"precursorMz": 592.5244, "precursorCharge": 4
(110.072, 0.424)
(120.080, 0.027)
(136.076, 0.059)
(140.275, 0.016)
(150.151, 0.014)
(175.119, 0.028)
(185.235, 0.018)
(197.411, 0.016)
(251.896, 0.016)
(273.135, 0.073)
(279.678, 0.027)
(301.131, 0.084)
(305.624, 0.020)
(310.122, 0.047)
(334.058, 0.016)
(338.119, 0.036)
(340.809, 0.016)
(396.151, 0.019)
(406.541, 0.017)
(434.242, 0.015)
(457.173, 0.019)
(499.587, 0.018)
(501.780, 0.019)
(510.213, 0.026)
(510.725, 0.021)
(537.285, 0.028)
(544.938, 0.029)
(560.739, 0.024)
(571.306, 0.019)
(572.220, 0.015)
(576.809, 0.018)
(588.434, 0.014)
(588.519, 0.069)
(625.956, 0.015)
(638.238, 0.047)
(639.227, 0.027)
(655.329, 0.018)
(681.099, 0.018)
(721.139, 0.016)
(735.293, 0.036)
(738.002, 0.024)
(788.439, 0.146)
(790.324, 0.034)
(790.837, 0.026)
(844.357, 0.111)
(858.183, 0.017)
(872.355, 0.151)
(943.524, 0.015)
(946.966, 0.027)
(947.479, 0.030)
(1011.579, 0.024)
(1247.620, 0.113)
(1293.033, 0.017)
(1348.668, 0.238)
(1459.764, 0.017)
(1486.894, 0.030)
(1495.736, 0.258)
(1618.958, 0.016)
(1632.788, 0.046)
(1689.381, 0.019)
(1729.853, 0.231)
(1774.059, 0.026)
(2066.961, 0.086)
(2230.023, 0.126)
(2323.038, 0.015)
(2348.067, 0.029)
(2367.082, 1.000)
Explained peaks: {"110.072": "imm(H)", "120.080": "imm(F)", "136.076": "imm(Y)", "175.119": "y1", "273.135": "a2", "279.678": "y4(2+)", "301.131": "b2", "310.122": "internal YC(pam)-28", "338.119": "internal YC(pam)", "510.213": "b7(2+)", "537.285": "y9(2+)", "544.938": "y13(3+)", "560.739": "b8(2+)", "638.238": "b4", "735.293": "b5", "788.439": "y6", "790.324": "b12(2+)", "844.357": "a6", "872.355": "b6", "946.966": "y15(2+)", "1247.620": "y10", "1348.668": "y11", "1495.736": "y12", "1632.788": "y13", "1729.853": "y14", "2066.961": "y16", "2230.023": "y17", "2367.082": "p"}
First choice: HYC(pam)YPHFTC(pam)AVDTENIRR
Chance of being right: 0.99
Not ruled out: nothing close
Formula: C103H151N31O30S2 | Calculated monoisotopic mass: 2366.0685 Da | Precursor mass error: +0.0 ppm | Matched intensity: 82% | Bonds covered: 12 of 17 | Residues the ladder does not order: A10-D12, T13-E14, N15-R17

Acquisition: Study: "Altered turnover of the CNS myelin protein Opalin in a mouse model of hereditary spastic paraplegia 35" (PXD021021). Sample species: Mus musculus. Experimental condition: material: brain myelin; mixed conditions: wild type and FA2H knockout at 6, 13 and 17 months. Digestion enzyme: trypsin. Instrument for these spectra: LTQ Orbitrap Velos. These are deconvoluted peaks, so an ion of higher charge, the precursor included, can appear at its 1+ m/z.